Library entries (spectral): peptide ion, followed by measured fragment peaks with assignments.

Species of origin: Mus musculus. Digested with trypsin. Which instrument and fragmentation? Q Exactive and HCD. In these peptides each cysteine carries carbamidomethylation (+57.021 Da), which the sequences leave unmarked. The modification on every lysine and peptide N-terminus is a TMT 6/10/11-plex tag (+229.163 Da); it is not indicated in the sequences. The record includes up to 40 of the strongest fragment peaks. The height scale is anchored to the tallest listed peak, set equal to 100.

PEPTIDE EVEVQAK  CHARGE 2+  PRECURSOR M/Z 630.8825
110.0718[9]|158.1178[16]|175.1192[31]|
176.1600[11]|188.1285[9]|188.1601[12]|
230.1705[100] (whole tag)|246.1561[8]|331.2182[25] (a1)|
357.1888[23]|359.2131[47] (b1)|376.2761[39] (y1)|
408.2458[11]|430.2892[6] (a2)|447.3131[18] (y2)|
458.2813[18] (b2)|490.7509[17]|496.7515[10]|
503.2488[7]|505.7569[8]|511.7616[10]|
518.2521[8]|520.7670[28]|526.7674[19]|
535.7722[46]|555.3002[6]|558.3459[6] (y3-NH3)|
559.3273[8] (a3)|575.3722[13] (y3)|587.3242[38] (b3)|
595.8245[24]|610.3693[46]|666.3361[7]|
674.4412[15] (y4)|686.3936[15] (b4)|814.4505[15] (b5)|
902.5532[9] (y6)|1062.6122[7]|1064.6168[8]|
1103.6327[18]
Confidence: 99%

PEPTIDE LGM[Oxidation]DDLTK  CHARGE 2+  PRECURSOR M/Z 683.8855
110.0717[6]|115.0868[3]|120.0810[3]|
136.0758[4]|173.1497[4]|175.1191[4]|
175.1562[4]|176.1597[6]|186.1531[4]|
188.1598[7]|202.1075[3]|230.1703[78] (whole tag)|
284.1856[3]|288.2033[3]|315.2597[14] (a1)|
343.2543[18] (b1)|359.0295[4]|376.2758[24] (y1)|
400.2760[8] (b2)|460.2970[3] (y2-NH3)|463.3084[3]|
477.3238[14] (y2)|483.3136[3] (b3-CH4SO)|531.3337[7]|
544.3290[7]|590.4077[26] (y3)|598.3401[18] (b4-CH4SO)|
615.8745[3]|642.8800[4]|651.3872[5]|
651.8870[100] (p-CH4SO²⁺)|705.4341[16] (y4)|713.3660[23] (b5-CH4SO)|
820.4611[3] (y5)|826.4476[5] (b6-CH4SO)|960.5204[14] (y7-CH4SO)|
1073.5985[5]|1144.6398[7]|1145.6428[18]|
1147.6494[14]
Confidence: 99%